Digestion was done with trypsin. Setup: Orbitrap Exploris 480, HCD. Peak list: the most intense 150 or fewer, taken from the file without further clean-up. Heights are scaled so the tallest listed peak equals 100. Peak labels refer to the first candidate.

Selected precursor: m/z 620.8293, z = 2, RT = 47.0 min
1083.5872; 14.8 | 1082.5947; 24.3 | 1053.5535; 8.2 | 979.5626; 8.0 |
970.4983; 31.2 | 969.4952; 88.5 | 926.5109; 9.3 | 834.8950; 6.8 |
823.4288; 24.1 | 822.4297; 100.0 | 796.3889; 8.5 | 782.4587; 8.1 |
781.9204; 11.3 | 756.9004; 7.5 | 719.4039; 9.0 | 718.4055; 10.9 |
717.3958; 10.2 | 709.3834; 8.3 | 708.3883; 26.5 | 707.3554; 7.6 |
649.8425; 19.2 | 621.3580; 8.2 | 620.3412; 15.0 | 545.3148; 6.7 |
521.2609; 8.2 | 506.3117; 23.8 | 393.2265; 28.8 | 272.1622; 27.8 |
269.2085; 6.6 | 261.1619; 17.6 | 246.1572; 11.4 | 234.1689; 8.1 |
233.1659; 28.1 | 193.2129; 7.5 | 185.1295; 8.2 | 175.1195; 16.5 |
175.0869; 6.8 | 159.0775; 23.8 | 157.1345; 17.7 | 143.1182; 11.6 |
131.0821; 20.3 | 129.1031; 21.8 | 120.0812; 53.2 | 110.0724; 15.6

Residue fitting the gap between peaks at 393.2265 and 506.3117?
That is a gap of 113.0852, so it matches leucine or isoleucine (L/I) (residue mass 113.0841).

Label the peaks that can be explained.
immonium F (120.0812), a2 (131.0821), int AL-28 (157.1345), b2 (159.0775), y1 (175.1195), int AL (185.1295), int LF-28 (233.1659), int LF-28 iso1 (234.1689), y2 (246.1572), int LF (261.1619), b3 (272.1622), y3 (393.2265), y4 (506.3117), y5 (708.3883), y6 (822.4297), y6 iso1 (823.4288), y7 (969.4952), y7 iso1 (970.4983)

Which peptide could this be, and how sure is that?
- SALFNW(+15.99)LFAR (confidence 0.90)

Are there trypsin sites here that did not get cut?
There are none.

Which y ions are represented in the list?
y1, y2, y3, y4, y5, y6 and y7.